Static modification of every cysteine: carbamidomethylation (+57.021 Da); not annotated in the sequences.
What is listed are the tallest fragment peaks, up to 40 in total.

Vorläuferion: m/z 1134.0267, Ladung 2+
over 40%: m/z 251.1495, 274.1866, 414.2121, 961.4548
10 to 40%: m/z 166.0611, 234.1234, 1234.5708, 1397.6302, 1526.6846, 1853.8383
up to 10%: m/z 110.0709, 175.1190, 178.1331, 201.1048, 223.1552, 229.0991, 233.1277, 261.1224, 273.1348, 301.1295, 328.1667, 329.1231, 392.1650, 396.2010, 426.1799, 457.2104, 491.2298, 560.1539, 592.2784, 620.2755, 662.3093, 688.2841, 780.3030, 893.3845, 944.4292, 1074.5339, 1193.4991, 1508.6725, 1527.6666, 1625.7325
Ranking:
- LHYPMVEYCIPTTSGEDVR (confidence 99%)
Elemental formula: C99H151N25O32S2
Precursor mass error: -0.4 ppm
Precursor neutral mass: 2266.039 Da
Marked peaks:
imm H: 110.0709
y1: 175.1190
int. PM-CO: 201.1048
a2: 223.1552
int. PM: 229.0991
int. YP-CO: 233.1277
b2: 251.1495
int. YP: 261.1224
int. HY-CO: 273.1348
y2: 274.1866
int. HY: 301.1295
int. PMV: 328.1667
int. YPM: 392.1650
b3-H2O: 396.2010
b3: 414.2121
int. PMVE: 457.2104
int. YPMV: 491.2298
int. PMVEY: 620.2755
y6: 662.3093
int. PMVEYC: 780.3030
y9-NH3: 944.4292
y9: 961.4548
y10: 1074.5339
b9: 1193.4991
y11: 1234.5708
y12: 1397.6302
y13-H2O: 1508.6725
y13: 1526.6846
y14: 1625.7325
y16: 1853.8383

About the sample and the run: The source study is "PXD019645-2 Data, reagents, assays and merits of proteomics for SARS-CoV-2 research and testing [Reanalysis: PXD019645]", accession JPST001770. Digestion was done with trypsin. MS instrument: Orbitrap Fusion Lumos.